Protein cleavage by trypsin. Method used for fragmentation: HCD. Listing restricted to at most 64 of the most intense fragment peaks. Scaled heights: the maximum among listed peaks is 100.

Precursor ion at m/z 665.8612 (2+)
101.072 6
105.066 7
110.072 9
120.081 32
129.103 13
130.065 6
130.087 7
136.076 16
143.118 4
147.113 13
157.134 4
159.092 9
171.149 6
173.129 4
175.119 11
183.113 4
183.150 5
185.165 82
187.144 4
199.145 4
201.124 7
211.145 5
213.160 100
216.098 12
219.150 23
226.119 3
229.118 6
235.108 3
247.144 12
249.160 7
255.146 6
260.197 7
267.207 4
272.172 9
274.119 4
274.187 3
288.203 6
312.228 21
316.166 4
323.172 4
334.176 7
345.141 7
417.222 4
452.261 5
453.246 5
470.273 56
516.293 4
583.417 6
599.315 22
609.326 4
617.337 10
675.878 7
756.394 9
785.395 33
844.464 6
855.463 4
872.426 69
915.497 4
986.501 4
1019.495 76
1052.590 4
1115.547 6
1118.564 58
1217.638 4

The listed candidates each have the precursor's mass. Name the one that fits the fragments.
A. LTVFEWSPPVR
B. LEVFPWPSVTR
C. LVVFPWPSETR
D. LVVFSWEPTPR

LVVFSWEPTPR, listed as D. Matched b and y fragment ions: 4 for A, 3 for B, 8 for C and 12 for D.

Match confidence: 99%
Peak labels: b2 213.160; a2 185.165; y8 1019.495; y7 872.426; y9 1118.564; y4 470.273; y6 785.395; immonium F 120.081; int(VF-CO) 219.150; y5 599.315; b3 312.228; int(VF) 247.144; y1 175.119; immonium W 159.092; y2 272.172; int(VFS) 334.176; y2-NH3 255.146; int(VV-CO) 171.149; y4-H2O 452.261; y4-NH3 453.246; int(VV) 199.145; int(SW) 274.119; y10 1217.638; y10++ 609.326; int(VFS-H2O) 316.166; int(FS) 235.108